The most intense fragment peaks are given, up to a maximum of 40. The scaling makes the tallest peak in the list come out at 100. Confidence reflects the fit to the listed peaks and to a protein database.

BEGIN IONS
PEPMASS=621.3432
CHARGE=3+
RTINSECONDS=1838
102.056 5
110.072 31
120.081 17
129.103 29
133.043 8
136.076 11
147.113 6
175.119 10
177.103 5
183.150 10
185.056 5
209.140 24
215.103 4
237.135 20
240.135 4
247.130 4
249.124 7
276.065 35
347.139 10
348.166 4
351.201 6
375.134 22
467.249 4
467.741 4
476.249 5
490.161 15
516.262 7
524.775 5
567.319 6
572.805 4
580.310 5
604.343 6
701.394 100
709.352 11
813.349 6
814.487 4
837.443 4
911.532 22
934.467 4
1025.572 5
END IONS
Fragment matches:
175.119: y1
604.343: y6
701.394: y7
351.201: y7++
814.487: y8
911.532: y9
1025.572: y10
237.135: b2
580.310: b5
709.352: b6
837.443: b7
476.249: b8++
524.775: b9++
348.166: b3-H2O
934.467: b8-NH3
516.262: b9-NH3++
572.805: b10-NH3++
209.140: a2
102.056: immonium E
110.072: immonium H
Peptide candidates:
- HVETLEKNPLPSAGTLR [confident, 99%]
Elemental formula: C81H136N24O26; Monoisotopic mass: 1861.0058 Da; Intensity explained: 57%; Stretches of unproven order: H1-V2, E3-L5, S12-L16

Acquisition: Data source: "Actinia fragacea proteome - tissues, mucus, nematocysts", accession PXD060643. Source species: Actinia fragacea. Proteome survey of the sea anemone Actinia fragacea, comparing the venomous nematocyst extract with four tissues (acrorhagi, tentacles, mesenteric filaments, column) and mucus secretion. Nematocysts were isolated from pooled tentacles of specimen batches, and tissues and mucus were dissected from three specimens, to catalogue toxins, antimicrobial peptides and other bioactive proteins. For digestion, trypsin was used. Fragmentation by HCD; spectra measured on Q Exactive HF.